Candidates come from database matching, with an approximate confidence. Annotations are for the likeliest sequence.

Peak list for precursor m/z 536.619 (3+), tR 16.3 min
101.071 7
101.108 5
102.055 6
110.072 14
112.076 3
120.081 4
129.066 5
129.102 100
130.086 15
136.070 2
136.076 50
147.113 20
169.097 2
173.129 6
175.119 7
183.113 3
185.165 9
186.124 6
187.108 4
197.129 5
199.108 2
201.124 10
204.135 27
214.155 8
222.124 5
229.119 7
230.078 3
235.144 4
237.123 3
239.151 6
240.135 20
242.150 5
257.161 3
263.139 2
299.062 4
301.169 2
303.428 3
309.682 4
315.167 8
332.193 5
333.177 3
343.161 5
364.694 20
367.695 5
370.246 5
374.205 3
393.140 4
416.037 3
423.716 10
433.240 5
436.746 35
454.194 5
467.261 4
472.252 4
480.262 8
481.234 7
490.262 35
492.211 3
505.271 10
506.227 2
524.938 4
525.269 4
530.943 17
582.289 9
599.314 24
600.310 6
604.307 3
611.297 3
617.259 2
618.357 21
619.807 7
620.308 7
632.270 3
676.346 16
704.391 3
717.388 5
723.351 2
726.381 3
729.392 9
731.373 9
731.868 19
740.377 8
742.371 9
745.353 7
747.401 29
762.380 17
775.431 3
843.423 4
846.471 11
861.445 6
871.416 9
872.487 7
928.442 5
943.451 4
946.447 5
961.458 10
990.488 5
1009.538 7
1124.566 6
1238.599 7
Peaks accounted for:
y1+ 147.113
y2+ 204.135
y3+ 332.193
y4+ 433.240
y5+ 490.262
y6+ 618.357
y6++ 309.682
y7+ 747.401
y7++ 374.205
y8+ 846.471
y9+ 1009.538
y9++ 505.271
y10+ 1124.566
y11+ 1238.599
y11++ 619.807
y12++ 676.346
y13++ 740.377
b2+ 257.161
b3+ 370.246
b5+ 599.314
b6+ 762.380
b7+ 861.445
b8+ 990.488
b13++ 731.373
y1-H2O+ 129.102
y1-NH3+ 130.086
y2-H2O+ 186.124
y2-NH3+ 187.108
y3-NH3+ 315.167
y5-H2O+ 472.252
y5-NH3++ 237.123
y6-NH3++ 301.169
y7-H2O+ 729.392
y11-NH3++ 611.297
y13-NH3++ 731.868
b2-H2O+ 239.151
b2-NH3+ 240.135
b2-H2O++ 120.081
b4-NH3+ 467.261
b5-NH3+ 582.289
b6-NH3+ 745.353
a1+ 101.108
precursor-NH3+++ 530.943
internal VE-CO 201.124
internal QI-CO 214.155
internal VE 229.119
internal ND 230.078
internal YV-CO 235.144
internal QI 242.150
internal YV 263.139
internal IND 343.161
internal NDY 393.140
internal NDYV 492.211
internal INDY 506.227
imm Q 101.071
imm E 102.055
imm Y 136.076
y11++ 13C 620.308
Candidate: KQINDYVEKGTQGK
Posterior probability: 0.99
Not ruled out: -
Elemental formula: C69H114N20O24
Share of listed intensity explained: 72%
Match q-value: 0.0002
Species: Homo sapiens
Order not shown by the fragments: none

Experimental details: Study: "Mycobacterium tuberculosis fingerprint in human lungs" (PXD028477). The study covers Homo sapiens and Mycobacterium tuberculosis H37Rv. Sample details: material: exhaled breath condensate; extract: total protein, trypsin digest. Protease used: trypsin. These spectra were measured on Q Exactive HF-X.